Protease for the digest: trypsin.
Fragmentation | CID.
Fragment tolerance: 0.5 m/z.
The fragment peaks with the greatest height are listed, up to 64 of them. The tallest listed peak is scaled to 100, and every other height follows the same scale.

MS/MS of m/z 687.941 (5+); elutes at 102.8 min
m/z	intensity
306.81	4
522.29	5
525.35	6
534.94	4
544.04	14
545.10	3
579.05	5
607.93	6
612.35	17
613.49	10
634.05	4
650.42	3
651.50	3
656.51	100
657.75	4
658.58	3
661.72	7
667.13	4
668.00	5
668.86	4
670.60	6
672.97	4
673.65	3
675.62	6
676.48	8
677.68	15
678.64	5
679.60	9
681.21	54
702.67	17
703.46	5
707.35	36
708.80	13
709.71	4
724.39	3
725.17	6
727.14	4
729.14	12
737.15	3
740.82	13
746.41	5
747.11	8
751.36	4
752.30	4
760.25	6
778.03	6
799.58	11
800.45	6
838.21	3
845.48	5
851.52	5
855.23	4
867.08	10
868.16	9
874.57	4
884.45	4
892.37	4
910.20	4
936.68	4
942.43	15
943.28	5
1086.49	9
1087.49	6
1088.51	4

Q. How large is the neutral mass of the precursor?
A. Mass (neutral) 3434.669 Da, computed as (m/z − 1.00728) × 5.

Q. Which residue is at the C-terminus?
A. Arginine (R).

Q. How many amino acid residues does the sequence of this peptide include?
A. Residue count: 28.

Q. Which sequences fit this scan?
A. [TMT6plex]-GTHSPESDSIQWFHNGNLIPTHTQPSYR
Conf.: 0.99

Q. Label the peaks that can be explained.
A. 522.29 = y(4), 525.35 = b(3), 544.04 = y(9)++, 612.35 = b(4), 650.42 = y(5), 708.80 = b(17)+++, 751.36 = y(6), 799.58 = y(14)++ or y(20)+++, 867.08 = y(22)+++, 942.43 = y(24)+++, 1086.49 = y(9), 1087.49 = y(9) M+1

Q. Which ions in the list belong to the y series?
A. y4, y5, y6, y9, y22 and y24.

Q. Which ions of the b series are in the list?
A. b3, b4 and b17.